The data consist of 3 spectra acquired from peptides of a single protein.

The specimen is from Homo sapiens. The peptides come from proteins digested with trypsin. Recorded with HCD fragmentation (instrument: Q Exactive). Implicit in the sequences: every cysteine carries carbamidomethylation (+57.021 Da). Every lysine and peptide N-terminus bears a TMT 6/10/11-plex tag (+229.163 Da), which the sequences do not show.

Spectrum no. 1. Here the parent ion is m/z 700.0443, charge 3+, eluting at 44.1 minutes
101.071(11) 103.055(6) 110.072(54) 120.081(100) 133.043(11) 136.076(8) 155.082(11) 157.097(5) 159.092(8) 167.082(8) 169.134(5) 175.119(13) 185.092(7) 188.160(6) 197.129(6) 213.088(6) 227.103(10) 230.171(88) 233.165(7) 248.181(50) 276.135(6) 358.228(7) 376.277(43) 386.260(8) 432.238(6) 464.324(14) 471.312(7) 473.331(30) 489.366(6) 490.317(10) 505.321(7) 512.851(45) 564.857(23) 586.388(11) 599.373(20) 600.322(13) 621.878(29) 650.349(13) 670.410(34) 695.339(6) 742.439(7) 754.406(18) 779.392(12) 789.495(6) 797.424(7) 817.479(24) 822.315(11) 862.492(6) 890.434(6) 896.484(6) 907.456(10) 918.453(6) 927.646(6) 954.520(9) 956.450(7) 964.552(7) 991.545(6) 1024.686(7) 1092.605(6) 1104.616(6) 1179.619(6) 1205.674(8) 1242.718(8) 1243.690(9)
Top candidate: AGLQAFFQVQECNK (0.99)
Peak identities: {"376.277": "y1 +K", "490.317": "y2 +N", "650.349": "y3 +C", "779.392": "y4 +E", "907.456": "y5 +Q", "358.228": "b2 +AG", "471.312": "b3 +L", "599.373": "b4 +Q", "670.410": "b5 +A", "817.479": "b6 +F", "964.552": "b7 +F", "1092.605": "b8 +Q", "890.434": "y5-NH3", "101.071": "imm. Q", "120.081": "imm. F", "133.043": "imm. C(cam)", "230.171": "cleaved tag"}

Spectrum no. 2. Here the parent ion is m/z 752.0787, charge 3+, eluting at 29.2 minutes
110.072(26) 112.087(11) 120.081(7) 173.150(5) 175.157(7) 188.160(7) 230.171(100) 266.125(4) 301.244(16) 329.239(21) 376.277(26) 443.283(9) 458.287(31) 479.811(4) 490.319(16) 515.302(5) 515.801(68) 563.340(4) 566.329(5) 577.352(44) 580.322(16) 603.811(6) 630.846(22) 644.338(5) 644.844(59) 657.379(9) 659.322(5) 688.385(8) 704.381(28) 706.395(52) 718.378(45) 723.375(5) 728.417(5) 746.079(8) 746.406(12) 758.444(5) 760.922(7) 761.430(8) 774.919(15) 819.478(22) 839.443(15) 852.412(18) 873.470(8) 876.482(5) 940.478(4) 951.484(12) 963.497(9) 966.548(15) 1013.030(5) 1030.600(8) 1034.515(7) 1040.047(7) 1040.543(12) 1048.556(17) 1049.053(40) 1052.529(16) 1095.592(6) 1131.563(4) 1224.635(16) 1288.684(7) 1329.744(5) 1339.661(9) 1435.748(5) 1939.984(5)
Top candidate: VNKDDEEFIESNK (0.99)
Peak identities: {"376.277": "y1 +K", "490.319": "y2 +N", "577.352": "y3 +S", "706.395": "y4 +E", "819.478": "y5 +I", "966.548": "y6 +F", "1095.592": "y7 +E", "1224.635": "y8 +E", "1339.661": "y9 +D", "963.497": "y12++ +NKD", "329.239": "b1 +V", "443.283": "b2 +N", "458.287": "b4++ +KD", "1030.600": "b5 +D", "515.801": "b5++", "580.322": "b6++ +E", "1288.684": "b7 +E", "644.844": "b7++", "1435.748": "b8 +F", "718.378": "b8++", "774.919": "b9++ +I", "839.443": "b10++ +E", "688.385": "y4-H2O", "603.811": "y8-H2O++", "301.244": "a1", "746.079": "prec-H2O+++", "746.406": "prec-NH3+++", "120.081": "imm. F", "230.171": "cleaved tag"}

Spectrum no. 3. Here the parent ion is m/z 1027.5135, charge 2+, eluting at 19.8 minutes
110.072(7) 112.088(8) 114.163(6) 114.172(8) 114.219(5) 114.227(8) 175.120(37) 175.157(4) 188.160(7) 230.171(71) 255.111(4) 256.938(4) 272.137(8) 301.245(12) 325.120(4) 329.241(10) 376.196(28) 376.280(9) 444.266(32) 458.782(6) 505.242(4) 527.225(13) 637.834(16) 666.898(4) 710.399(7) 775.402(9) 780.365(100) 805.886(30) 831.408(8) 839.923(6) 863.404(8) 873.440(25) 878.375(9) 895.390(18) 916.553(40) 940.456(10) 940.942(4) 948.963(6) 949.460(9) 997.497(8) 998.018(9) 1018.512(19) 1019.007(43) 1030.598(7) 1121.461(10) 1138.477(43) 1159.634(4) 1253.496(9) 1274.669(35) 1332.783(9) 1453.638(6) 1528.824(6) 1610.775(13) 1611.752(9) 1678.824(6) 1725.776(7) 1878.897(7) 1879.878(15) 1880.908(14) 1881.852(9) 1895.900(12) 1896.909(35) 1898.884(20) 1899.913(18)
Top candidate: VDKDNEDFQESNR (0.99)
Peak identities: {"175.120": "y1 +R", "376.196": "y3 +SN", "505.242": "y4 +E", "780.365": "y6 +FQ", "895.390": "y7 +D", "1138.477": "y9 +NE", "1253.496": "y10 +D", "1610.775": "y11 +K", "805.886": "y11++", "1725.776": "y12 +D", "863.404": "y12++", "329.241": "b1 +V", "444.266": "b2 +D", "916.553": "b4 +KD", "1030.598": "b5 +N", "1159.634": "b6 +E", "1274.669": "b7 +D", "637.834": "b7++", "775.402": "b9++ +FQ", "1678.824": "b10 +E", "839.923": "b10++", "1879.878": "b12 +SN", "940.456": "b12++", "272.137": "y2-NH3", "878.375": "y7-NH3", "1121.461": "y9-NH3", "831.408": "b10-NH3++", "301.245": "a1", "1018.512": "prec-H2O++", "1019.007": "prec-NH3++", "112.088": "imm. R-NH3", "230.171": "cleaved tag"}

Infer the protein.
Ceruloplasmin (CP, P00450).

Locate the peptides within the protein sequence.
VDKDNEDFQESNR (246-258), AGLQAFFQVQECNK (346-359), VNKDDEEFIESNK (945-957).

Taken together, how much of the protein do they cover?
Coverage by residue: 40 of 1065 (4%).